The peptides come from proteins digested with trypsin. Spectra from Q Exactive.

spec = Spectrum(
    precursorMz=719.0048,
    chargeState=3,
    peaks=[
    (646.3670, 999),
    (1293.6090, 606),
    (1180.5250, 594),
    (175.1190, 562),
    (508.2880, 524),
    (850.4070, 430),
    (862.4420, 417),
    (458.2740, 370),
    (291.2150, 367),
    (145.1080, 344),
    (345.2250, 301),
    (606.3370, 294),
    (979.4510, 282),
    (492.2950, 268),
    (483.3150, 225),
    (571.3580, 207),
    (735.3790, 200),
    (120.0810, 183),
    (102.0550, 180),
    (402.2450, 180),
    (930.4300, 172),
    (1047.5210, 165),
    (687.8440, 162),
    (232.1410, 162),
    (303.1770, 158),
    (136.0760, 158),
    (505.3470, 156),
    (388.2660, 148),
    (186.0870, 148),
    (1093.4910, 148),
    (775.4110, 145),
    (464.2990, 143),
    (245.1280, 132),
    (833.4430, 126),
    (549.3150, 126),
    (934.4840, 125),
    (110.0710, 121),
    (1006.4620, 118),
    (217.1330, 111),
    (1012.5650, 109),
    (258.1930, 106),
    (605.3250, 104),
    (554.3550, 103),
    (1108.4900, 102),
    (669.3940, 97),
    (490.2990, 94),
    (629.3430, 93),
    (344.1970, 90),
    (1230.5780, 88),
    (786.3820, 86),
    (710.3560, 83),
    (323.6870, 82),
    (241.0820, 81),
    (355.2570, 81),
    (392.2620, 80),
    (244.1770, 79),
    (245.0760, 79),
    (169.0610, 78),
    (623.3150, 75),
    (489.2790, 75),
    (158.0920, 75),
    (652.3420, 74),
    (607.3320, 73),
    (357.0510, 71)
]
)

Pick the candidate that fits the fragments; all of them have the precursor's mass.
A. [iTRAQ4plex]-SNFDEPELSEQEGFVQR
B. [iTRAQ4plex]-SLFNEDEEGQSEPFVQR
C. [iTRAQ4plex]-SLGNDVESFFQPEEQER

Which one? B, [iTRAQ4plex]-SLFNEDEEGQSEPFVQR. The counts of b and y ions that match are 7 for A, 17 for B and 4 for C.

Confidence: secure
Peak annotations:
102.0550: E immonium
120.0810: F immonium
145.1080: whole tag
158.0920: y1-NH3
175.1190: y1
186.0870: internal-GQ
217.1330: internal-PF-CO
232.1410: b1
245.0760: internal-ED
245.1280: internal-PF
303.1770: y2
323.6870: y5++
344.1970: internal-PFV
345.2250: b2
402.2450: y3
464.2990: a3
492.2950: b3
549.3150: y4
606.3370: b4
629.3430: y5-NH3
646.3670: y5
735.3790: b5
775.4110: y6
850.4070: b6
862.4420: y7
979.4510: b7
1047.5210: y9
1108.4900: b8